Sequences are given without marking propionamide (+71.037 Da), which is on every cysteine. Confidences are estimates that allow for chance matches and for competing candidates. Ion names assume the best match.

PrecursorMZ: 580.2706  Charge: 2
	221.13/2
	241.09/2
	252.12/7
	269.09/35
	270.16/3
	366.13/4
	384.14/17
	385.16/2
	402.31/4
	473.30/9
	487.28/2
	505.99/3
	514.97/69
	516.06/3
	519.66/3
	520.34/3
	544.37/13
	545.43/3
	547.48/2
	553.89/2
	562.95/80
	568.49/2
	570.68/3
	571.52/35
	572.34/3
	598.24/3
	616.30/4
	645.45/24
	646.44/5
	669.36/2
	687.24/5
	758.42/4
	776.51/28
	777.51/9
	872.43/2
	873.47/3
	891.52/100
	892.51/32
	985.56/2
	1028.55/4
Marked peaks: 241.09 a2; 252.12 b2-17; 269.09 b2; 366.13 b3-18; 384.14 b3; 385.16 b3 iso1; 402.31 y3; 473.30 y4; 487.28 a4; 514.97 y9^2; 544.37 y5; 545.43 y5 iso1; 571.52 precursor-18^2; 598.24 b5-18; 616.30 b5; 645.45 y6; 646.44 y6 iso1; 669.36 b6-18; 687.24 b6; 776.51 y7; 777.51 y7 iso1; 872.43 b8; 873.47 y8-18; 891.52 y8; 892.51 y8 iso1; 985.56 b9; 1028.55 y9
Sequence: MHDMTAANLR
Estimated confidence: firm
Mods: none; Formula: C46H78N16O15S2; Precursor error: -0.6 ppm; Backbone bonds with an ion: 9 of 9; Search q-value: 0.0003; Measured neutral mass: 1158.527 Da

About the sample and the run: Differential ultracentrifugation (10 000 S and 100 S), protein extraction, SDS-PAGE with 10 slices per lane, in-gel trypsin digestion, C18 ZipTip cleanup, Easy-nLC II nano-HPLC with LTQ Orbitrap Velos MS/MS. Digestion protease: trypsin. The peptide ions were fragmented by CID; the mass spectrometer was LTQ Orbitrap Velos. The fragment scans are low resolution (about ±0.5 m/z).